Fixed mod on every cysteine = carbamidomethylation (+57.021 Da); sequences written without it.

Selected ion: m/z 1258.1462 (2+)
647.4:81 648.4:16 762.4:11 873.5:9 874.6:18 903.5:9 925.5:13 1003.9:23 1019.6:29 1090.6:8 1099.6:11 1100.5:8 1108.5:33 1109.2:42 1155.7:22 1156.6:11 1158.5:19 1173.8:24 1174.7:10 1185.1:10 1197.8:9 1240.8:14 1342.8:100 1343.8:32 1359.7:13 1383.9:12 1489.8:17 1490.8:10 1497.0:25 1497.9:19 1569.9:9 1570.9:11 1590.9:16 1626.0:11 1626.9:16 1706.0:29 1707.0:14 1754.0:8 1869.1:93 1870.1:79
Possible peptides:
- ISVPIHYDTFPLIEQDPQQFK [99%]
Chemical formula: C118H175N27O34
Backbone bonds with an ion: 13 of 20
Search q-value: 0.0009
Species: Staphylococcus aureus
Measured neutral mass: 2514.278 Da
Stretches of unproven order: I1-S2, P4-I5, P11-L12, P17-K21
Fragment assignments:
| m/z | ion |
|---|---|
| 647.4 | y(5)+ |
| 762.4 | y(6)+ |
| 1019.6 | y(8)+ |
| 1342.8 | y(11)+ |
| 1489.8 | y(12)+ |
| 1590.9 | y(13)+ |
| 1706.0 | y(14)+ |
| 1869.1 | y(15)+ |
| 1003.9 | y(16)++ |
| 1108.5 | y(18)++ |
| 1158.5 | y(19)++ |
| 925.5 | b(8)+ |
| 1173.8 | b(10)+ |
| 1383.9 | b(12)+ |
| 1497.0 | b(13)+ |
| 1626.0 | b(14)+ |
| 1754.0 | b(15)+ |
| 873.5 | y(7)-NH3+ |
| 1155.7 | b(10)-H2O+ |
| 648.4 | y(5)+ isotope |
| 1156.6 | b(10)-H2O+ isotope |
| 1174.7 | b(10)+ isotope |
| 1343.8 | y(11)+ isotope |
| 1490.8 | y(12)+ isotope |
| 1497.9 | b(13)+ isotope |
| 1707.0 | y(14)+ isotope |
| 1870.1 | y(15)+ isotope |

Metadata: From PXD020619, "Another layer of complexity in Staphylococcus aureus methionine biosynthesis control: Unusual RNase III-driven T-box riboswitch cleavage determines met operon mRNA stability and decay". Species of origin: Staphylococcus aureus subsp. aureus str. Newman. Conditions of this sample: strain: Newman; material: cells; medium: chemically defined medium without methionine; treatment: methionine addition after methionine deprivation; dose: 10 mM methionine. The digest was prepared with trypsin. The fragment scans are low resolution (about ±0.5 m/z).